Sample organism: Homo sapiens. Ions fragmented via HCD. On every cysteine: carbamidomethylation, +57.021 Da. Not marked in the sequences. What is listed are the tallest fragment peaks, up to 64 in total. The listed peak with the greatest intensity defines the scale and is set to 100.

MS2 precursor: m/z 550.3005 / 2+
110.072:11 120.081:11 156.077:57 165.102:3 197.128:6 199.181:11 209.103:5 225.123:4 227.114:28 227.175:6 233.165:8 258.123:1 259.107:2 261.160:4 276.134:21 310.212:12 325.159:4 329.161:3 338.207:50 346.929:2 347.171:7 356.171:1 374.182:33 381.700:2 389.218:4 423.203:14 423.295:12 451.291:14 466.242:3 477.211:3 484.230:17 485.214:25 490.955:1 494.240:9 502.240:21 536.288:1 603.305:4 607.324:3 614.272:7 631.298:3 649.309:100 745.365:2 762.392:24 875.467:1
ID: (pyro)-QLLLFQFAH [0.99]
Modified residues: cyclisation to pyroglutamate on the N-terminus; Precursor mass error: +0.2 ppm; Intensity explained: 94%; Cleavages seen: 7 of 8; Species: Homo sapiens; Observed mass: 1098.586 Da; Order taken from the database: Q1-L2
Ions assigned:
110.072 11 immonium H
120.081 11 immonium F
156.077 57 y1
165.102 3 none
197.128 6 a2
199.181 11 int(LL-CO)
209.103 5 y2-H2O
225.123 4 b2
227.114 28 y2
227.175 6 int(LL)
233.165 8 int(LF-CO)
258.123 1 none
259.107 2 none
261.160 4 int(LF)
276.134 21 int(FQ)
310.212 12 a3
325.159 4 y5 2+
329.161 3 none
338.207 50 b3
346.929 2 none
347.171 7 int(QFA)
356.171 1 y3-H2O
374.182 33 y3
381.700 2 y6 2+
389.218 4 int(LFQ)
423.203 14 int(FQF)
423.295 12 a4
451.291 14 b4
466.242 3 none
477.211 3 none
484.230 17 y4-H2O
485.214 25 y4-NH3
490.955 1 none
494.240 9 int(FQFA)
502.240 21 y4
536.288 1 int(LFQF)
603.305 4 none
607.324 3 none
614.272 7 none
631.298 3 none
649.309 100 y5
745.365 2 y6-NH3
762.392 24 y6
875.467 1 none